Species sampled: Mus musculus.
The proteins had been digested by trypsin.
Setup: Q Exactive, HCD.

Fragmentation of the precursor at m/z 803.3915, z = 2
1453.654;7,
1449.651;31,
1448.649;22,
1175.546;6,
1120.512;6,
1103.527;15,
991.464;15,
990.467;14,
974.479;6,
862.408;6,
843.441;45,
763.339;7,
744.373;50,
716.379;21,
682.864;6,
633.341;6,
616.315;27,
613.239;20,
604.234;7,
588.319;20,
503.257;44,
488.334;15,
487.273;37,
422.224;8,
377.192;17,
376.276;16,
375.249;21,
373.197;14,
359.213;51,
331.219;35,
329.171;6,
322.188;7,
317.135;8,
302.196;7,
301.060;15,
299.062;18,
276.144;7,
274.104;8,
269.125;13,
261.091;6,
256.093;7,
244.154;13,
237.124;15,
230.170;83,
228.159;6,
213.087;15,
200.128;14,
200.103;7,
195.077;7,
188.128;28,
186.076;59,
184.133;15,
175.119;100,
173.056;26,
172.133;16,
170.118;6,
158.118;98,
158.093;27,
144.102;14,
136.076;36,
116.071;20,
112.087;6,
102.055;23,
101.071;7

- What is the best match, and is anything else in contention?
  (+229.16)-EQEQVMEAQER
Conf.: 0.99

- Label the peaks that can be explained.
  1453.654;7 ?,
1449.651;31 ?,
1448.649;22 ?,
1175.546;6 ?,
1120.512;6 ?,
1103.527;15 b7+,
991.464;15 y8+ M+1,
990.467;14 y8+,
974.479;6 b6+,
862.408;6 y7+,
843.441;45 b5+,
763.339;7 y6+,
744.373;50 b4+,
716.379;21 a4+,
682.864;6 ?,
633.341;6 ?,
616.315;27 b3+,
613.239;20 ?,
604.234;7 ?,
588.319;20 a3+,
503.257;44 y4+,
488.334;15 ?,
487.273;37 b2+,
422.224;8 ?,
377.192;17 ?,
376.276;16 ?,
375.249;21 ?,
373.197;14 ?,
359.213;51 b1+,
331.219;35 a1+,
329.171;6 ?,
322.188;7 ?,
317.135;8 ?,
302.196;7 ?,
301.060;15 ?,
299.062;18 ?,
276.144;7 ?,
274.104;8 ?,
269.125;13 ?,
261.091;6 ?,
256.093;7 ?,
244.154;13 ?,
237.124;15 ?,
230.170;83 tag ion,
228.159;6 ?,
213.087;15 ?,
200.128;14 ?,
200.103;7 ?,
195.077;7 ?,
188.128;28 ?,
186.076;59 ?,
184.133;15 ?,
175.119;100 y1+,
173.056;26 ?,
172.133;16 ?,
170.118;6 ?,
158.118;98 ?,
158.093;27 y1-NH3+,
144.102;14 ?,
136.076;36 ?,
116.071;20 ?,
112.087;6 immonium R-NH3,
102.055;23 immonium E,
101.071;7 immonium Q

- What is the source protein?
  Guanylate-binding protein 3 (Gbp3, Q61107), residues 505 to 515.

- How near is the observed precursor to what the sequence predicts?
  Error +1.1 ppm vs. calculated m/z 803.3906.

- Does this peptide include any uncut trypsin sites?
  Zero missed sites.